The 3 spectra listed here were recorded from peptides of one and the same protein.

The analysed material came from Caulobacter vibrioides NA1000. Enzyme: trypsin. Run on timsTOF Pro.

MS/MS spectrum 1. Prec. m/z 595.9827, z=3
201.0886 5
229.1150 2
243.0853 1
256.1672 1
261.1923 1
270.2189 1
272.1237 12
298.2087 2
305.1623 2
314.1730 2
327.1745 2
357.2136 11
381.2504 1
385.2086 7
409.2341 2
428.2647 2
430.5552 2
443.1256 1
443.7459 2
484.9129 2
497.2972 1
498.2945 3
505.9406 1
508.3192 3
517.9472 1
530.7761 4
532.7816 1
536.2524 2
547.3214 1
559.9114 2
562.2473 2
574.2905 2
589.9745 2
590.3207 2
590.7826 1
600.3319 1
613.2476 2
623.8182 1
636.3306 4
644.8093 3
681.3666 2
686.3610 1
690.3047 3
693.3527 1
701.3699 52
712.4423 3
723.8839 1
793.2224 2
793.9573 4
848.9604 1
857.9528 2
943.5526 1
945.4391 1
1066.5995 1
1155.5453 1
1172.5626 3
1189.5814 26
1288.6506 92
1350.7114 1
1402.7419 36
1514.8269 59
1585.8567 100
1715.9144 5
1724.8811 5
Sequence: AEALIVETLRQEEER (99%)
Assignments: b2 at 201.0886, b3 at 272.1237, int. EAL at 314.1730, a4 at 357.2136, b4 at 385.2086, b5 at 498.2945, y8^2+ at 530.7761, y4 at 562.2473, precursor-H2O^3+ at 589.9745, y5 at 690.3047, y11^2+ at 701.3699, y14^2+ at 857.9528, y9-NH3 at 1172.5626, y9 at 1189.5814, y10 at 1288.6506, y12 at 1514.8269, y13 at 1585.8567

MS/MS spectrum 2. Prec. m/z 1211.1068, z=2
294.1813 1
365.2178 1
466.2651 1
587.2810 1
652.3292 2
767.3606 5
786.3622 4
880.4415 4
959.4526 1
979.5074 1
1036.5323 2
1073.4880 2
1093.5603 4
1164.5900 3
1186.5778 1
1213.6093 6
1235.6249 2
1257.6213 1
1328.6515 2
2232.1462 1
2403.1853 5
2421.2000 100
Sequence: GMGLLDEATANLAAGGVLDGETAFK (99%)
Assignments: y2 at 294.1813, y3 at 365.2178, y4 at 466.2651, b6 at 587.2810, y6 at 652.3292, y7 at 767.3606, y8 at 880.4415, b10 at 959.4526, y9 at 979.5074, y10 at 1036.5323, b11 at 1073.4880, y11 at 1093.5603, y12 at 1164.5900, b12 at 1186.5778, y13 at 1235.6249, b13 at 1257.6213, b14 at 1328.6515, precursor at 2421.2000

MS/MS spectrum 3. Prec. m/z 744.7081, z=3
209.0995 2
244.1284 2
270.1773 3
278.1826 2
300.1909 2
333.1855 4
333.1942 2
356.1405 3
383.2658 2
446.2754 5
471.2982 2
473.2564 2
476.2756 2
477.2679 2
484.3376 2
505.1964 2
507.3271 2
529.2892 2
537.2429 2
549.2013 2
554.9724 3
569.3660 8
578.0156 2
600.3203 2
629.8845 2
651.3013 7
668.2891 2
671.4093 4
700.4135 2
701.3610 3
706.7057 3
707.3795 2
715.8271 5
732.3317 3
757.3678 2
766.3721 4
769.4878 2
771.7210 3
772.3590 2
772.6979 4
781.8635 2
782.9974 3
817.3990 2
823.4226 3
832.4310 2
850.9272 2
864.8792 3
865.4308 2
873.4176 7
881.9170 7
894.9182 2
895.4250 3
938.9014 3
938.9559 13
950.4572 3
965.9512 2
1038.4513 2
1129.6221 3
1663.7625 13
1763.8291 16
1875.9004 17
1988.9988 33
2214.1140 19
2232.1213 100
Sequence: DKLLVTVYHTDDEAADLWK (99%)
Assignments: b2 at 244.1284, int. VTV at 300.1909, y2 at 333.1942, y3 at 446.2754, b5 at 569.3660, y12^2+ at 732.3317, b7 at 769.4878, y13^2+ at 781.8635, y7 at 832.4310, y15-NH3^2+ at 873.4176, y15^2+ at 881.9170, b17^2+ at 950.4572, y14 at 1663.7625, y16 at 1875.9004, y17 at 1988.9988, precursor at 2232.1213

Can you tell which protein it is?
Alanine--tRNA ligase (alaS, Q9A5C1).

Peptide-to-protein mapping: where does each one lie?
DKLLVTVYHTDDEAADLWK (123-141), AEALIVETLRQEEER (344-358), GMGLLDEATANLAAGGVLDGETAFK (366-390).

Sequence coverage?
Covered: 59 of 880 residues = 7%.